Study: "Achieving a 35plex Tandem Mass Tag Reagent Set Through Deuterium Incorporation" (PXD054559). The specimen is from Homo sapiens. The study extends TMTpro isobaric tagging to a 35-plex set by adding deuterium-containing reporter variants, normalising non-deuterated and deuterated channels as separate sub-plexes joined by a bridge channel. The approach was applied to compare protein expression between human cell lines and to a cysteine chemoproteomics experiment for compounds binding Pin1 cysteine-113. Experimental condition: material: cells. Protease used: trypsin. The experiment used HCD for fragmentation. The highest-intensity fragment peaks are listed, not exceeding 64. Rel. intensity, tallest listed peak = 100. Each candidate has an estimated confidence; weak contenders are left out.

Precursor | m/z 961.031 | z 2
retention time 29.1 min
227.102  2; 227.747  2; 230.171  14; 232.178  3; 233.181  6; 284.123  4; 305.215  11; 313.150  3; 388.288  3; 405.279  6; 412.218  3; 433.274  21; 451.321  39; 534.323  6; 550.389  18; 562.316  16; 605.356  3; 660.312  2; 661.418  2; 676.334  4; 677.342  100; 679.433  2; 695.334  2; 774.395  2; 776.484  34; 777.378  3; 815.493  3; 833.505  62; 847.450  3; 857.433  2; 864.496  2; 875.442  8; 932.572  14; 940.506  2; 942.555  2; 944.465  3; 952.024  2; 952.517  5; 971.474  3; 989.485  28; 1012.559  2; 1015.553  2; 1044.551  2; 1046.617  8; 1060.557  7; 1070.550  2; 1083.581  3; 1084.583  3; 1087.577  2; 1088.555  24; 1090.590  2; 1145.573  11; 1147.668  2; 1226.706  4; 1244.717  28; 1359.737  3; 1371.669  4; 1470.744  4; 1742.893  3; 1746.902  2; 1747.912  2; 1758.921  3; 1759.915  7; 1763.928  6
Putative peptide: [TMTpro]-QEDPTNVGPEVK[TMTpro] (0.99)
Matched intensity: 85% | Bonds covered: 11 of 11 | Species: Homo sapiens | Measured neutral mass: 1920.047 Da
Peak assignments: y1 at 451.321 | y2 at 550.389 | y3 at 679.433 | y4 at 776.484 | y5 at 833.505 | y6 at 932.572 | y7 at 1046.617 | y8 at 1147.668 | y9 at 1244.717 | y10 at 1359.737 | b1 at 433.274 | b2 at 562.316 | b3 at 677.342 | b4 at 774.395 | b5 at 875.442 | b6 at 989.485 | b7 at 1088.555 | b8 at 1145.573 | b10 at 1371.669 | b11 at 1470.744 | y3-H2O at 661.418 | y5-H2O at 815.493 | y9-H2O at 1226.706 | b3-NH3 at 660.312 | b5-H2O at 857.433 | b6-H2O at 971.474 | b7-H2O at 1070.550 | a1 at 405.279 | a2 at 534.323 | a5 at 847.450 | a7 at 1060.557 | precursor-H2O^2+ at 952.024 | precursor-NH3^2+ at 952.517 | internal-PE at 227.102 | internal-GPE at 284.123 | internal-PTN at 313.150 | internal-PTNV at 412.218 | whole tag at 305.215